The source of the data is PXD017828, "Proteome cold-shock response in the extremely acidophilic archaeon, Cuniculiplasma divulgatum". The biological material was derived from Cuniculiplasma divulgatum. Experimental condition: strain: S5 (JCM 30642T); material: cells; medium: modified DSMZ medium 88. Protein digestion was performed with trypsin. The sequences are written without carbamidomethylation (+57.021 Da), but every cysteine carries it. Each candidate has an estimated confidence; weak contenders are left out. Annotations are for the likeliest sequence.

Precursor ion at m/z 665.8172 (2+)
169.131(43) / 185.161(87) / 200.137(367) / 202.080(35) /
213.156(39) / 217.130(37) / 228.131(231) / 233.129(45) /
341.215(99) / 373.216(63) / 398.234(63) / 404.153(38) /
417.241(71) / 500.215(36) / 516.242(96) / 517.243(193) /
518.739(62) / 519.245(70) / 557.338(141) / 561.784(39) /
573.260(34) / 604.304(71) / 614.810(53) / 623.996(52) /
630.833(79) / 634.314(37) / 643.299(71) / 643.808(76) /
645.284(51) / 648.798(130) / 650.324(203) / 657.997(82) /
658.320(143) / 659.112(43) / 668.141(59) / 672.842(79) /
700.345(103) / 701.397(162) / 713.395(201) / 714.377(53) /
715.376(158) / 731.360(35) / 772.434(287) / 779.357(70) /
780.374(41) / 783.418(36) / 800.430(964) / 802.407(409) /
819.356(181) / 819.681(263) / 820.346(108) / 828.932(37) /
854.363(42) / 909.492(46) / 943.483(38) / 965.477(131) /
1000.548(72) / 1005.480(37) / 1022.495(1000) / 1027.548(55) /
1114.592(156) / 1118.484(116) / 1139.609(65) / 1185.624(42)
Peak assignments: [(516.242, "y4"), (645.284, "y5 +E"), (1118.484, "y9"), (213.156, "b2 +VI"), (573.260, "b5 +DNM"), (185.161, "a2")]
Candidate peptides:
  VIDNMLEPEDR 90%
Formula: C55H91N15O21S
Calculated mass: 1329.6235 Da
Mass error: -2.7 ppm
Matched intensity: 5%
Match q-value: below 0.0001
From protein: Uncharacterized protein (CPM_0491, A0A1N5TBU3)
Protein positions: 101-111
Organism: Cuniculiplasma divulgatum
Stretches of unproven order: V1-I2, D3-M5, P8-R11